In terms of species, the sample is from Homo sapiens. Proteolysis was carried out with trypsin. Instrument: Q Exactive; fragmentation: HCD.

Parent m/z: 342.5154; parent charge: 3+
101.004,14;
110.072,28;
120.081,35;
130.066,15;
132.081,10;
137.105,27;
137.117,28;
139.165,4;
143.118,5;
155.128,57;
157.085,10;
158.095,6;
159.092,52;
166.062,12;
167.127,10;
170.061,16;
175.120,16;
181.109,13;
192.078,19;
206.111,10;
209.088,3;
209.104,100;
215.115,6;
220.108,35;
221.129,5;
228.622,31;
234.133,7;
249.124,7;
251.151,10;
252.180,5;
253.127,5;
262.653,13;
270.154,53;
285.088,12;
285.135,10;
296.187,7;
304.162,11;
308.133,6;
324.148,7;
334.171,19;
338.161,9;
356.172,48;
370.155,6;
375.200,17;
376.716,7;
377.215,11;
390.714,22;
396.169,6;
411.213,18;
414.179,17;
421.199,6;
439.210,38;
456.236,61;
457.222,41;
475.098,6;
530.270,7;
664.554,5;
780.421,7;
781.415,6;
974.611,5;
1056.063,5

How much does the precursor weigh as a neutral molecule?
Applying (m/z − 1.00728) × 3 yields 1024.524 Da.

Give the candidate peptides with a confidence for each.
{"AHFTIWDK[Label:13C(6)15N(2)]": "99%"}

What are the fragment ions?
110.072,imm. H
120.081,imm. F
137.117,y1-H2O
155.128,y1
159.092,imm. W
181.109,a2
209.104,b2
220.108,b4-H2O++
221.129,internal-FT-CO
228.622,y3++
249.124,internal-FT
253.127,y2-NH3
270.154,y2
285.135,internal-HF
338.161,b3-H2O
356.172,b3
439.210,b4-H2O
456.236,y3
457.222,b4

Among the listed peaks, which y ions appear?
y1, y2 and y3.

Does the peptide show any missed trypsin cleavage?
Missed sites: 0.

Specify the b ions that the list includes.
b2, b3 and b4.

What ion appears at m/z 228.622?
m/z 228.622, ion y3++, the last 3 residues (WDK), charge 2+.